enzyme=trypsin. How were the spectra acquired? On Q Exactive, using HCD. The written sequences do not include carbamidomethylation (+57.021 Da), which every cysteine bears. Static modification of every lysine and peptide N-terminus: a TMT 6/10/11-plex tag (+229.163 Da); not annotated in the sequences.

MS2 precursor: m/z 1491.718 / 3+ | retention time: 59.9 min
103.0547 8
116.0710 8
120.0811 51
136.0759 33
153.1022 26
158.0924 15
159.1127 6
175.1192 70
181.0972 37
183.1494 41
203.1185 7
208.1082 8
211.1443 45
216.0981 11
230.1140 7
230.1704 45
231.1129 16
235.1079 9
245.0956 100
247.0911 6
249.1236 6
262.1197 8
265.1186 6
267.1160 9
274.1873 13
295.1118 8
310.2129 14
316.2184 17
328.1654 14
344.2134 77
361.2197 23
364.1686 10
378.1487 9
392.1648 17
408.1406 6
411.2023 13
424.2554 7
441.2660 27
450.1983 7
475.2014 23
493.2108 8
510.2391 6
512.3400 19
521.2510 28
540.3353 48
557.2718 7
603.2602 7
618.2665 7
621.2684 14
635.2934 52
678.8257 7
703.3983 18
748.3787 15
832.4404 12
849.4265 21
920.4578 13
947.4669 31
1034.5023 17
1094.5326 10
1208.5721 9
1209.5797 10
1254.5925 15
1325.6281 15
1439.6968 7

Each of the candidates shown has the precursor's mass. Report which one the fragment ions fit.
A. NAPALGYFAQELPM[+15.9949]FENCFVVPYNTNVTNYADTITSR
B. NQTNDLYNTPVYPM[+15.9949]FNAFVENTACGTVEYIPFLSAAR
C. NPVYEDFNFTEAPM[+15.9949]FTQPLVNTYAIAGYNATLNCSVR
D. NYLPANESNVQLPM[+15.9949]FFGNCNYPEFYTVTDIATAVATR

C

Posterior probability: 0.99
Annotation: immonium F at 120.0811, immonium Y at 136.0759, y1-NH3 at 158.0924, y1 at 175.1192, internal PL-CO at 183.1494, internal PL at 211.1443, internal NT at 216.0981, internal TQ at 230.1140, intact tag at 230.1704, internal FT-H2O at 231.1129, internal YA at 235.1079, internal PM[+15.9949] at 245.0956, internal FT at 249.1236, internal FN at 262.1197, internal TY at 265.1186, internal M[+15.9949]F-CO at 267.1160, y2 at 274.1873, internal M[+15.9949]F at 295.1118, internal PLV at 310.2129, a1 at 316.2184, b1 at 344.2134, y3 at 361.2197, internal PM[+15.9949]F at 392.1648, internal YED at 408.1406, internal PLVN at 424.2554, b2 at 441.2660, internal NTYA at 450.1983, internal PM[+15.9949]FT at 493.2108, internal FNFT at 510.2391, a3 at 512.3400, y4 at 521.2510, b3 at 540.3353, y5-NH3 at 618.2665, internal PM[+15.9949]FTQ at 621.2684, y5 at 635.2934, b4 at 703.3983, y6 at 748.3787, b5 at 832.4404, y7 at 849.4265, y8 at 920.4578, b6 at 947.4669, y9 at 1034.5023, b7 at 1094.5326, b8 at 1208.5721, b8 isotope at 1209.5797, y11 at 1254.5925, y12 at 1325.6281